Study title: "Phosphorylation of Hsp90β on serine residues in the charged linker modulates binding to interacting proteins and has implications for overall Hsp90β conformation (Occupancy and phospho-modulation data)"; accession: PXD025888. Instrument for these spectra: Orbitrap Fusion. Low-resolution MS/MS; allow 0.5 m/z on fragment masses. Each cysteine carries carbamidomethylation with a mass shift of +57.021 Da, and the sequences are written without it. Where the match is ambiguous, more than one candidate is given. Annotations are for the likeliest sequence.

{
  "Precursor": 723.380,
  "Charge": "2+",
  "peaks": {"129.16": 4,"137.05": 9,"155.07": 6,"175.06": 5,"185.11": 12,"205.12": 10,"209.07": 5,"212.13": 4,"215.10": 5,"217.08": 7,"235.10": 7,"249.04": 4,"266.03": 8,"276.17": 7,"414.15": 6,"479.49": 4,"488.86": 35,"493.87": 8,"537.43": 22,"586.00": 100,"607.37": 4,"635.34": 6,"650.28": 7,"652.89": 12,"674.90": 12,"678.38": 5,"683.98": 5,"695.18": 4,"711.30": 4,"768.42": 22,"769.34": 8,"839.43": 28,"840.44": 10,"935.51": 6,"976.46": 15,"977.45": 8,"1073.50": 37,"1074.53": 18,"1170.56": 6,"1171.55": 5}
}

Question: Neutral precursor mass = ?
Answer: 1444.745 Da, calculated as (m/z − 1.00728) × 2.

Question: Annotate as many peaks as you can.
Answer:
y1 +R(+10) 185.11
y7 711.30
y8 +G 768.42
y9 +A 839.43
y10 +H 976.46
y10(2+) 488.86
y11 +P 1073.50
y11(2+) 537.43
y12 +P 1170.56
y12(2+) 586.00
b2 +FG 205.12
b3 +A 276.17
b6 +PPH 607.37
b7 +A 678.38
y8 M+1 769.34
y9 M+1 840.44
y10 M+1 977.45
y11 M+1 1074.53
y12 M+1 1171.55

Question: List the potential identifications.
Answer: FGAPPHAGGGIGLER(+10)
Reliability: confident
Alternative assignments: none

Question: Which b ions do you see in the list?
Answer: b2, b3, b6 and b7.